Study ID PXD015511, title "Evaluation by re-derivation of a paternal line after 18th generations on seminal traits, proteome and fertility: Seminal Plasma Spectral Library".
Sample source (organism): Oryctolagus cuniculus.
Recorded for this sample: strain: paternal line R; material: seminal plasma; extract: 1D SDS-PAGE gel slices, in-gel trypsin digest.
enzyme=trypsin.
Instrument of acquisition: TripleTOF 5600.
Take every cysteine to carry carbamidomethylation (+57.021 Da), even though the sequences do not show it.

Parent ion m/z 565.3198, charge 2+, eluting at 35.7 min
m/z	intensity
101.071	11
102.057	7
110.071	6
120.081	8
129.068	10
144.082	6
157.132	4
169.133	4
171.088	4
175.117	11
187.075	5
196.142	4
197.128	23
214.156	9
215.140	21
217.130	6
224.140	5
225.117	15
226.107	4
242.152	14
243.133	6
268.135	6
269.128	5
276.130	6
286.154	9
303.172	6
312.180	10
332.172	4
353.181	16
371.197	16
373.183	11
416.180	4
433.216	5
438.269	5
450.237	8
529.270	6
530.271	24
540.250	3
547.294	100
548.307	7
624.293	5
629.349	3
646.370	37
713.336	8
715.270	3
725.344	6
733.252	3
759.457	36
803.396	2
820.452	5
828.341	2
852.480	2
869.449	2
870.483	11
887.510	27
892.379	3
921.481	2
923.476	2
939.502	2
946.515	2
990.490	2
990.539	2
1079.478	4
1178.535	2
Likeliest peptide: EIQIVPFQR (confidence 99%)
Chemical formula: C52H84N14O14 | Calculated monoisotopic mass: 1128.6291 Da | Bond coverage: 7 of 8 | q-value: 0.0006 | Observed mass: 1128.625 Da | Stretches of unproven order: E1-I2
Identified fragments:
101.071	11	imm(Q)
102.057	7	a1
110.071	6	unassigned
120.081	8	imm(F)
129.068	10	unassigned
144.082	6	unassigned
157.132	4	unassigned
169.133	4	int VP-CO
171.088	4	unassigned
175.117	11	y1
187.075	5	unassigned
196.142	4	unassigned
197.128	23	int VP
214.156	9	int IQ-CO
215.140	21	a2
217.130	6	unassigned
224.140	5	unassigned
225.117	15	unassigned
226.107	4	unassigned
242.152	14	int IQ
243.133	6	b2
268.135	6	unassigned
269.128	5	unassigned
276.130	6	unassigned
286.154	9	y2-NH3
303.172	6	y2
312.180	10	unassigned
332.172	4	unassigned
353.181	16	b3-H2O
371.197	16	b3
373.183	11	int PFQ
416.180	4	unassigned
433.216	5	y3-NH3
438.269	5	int QIVP
450.237	8	y3
529.270	6	unassigned
530.271	24	y4-NH3
540.250	3	unassigned
547.294	100	y4
548.307	7	unassigned
624.293	5	unassigned
629.349	3	y5-NH3
646.370	37	y5
713.336	8	unassigned
715.270	3	unassigned
725.344	6	unassigned
733.252	3	unassigned
759.457	36	y6
803.396	2	unassigned
820.452	5	unassigned
828.341	2	unassigned
852.480	2	unassigned
869.449	2	unassigned
870.483	11	y7-NH3
887.510	27	y7
892.379	3	unassigned
921.481	2	unassigned
923.476	2	unassigned
939.502	2	unassigned
946.515	2	unassigned
990.490	2	unassigned
990.539	2	unassigned
1079.478	4	unassigned
1178.535	2	unassigned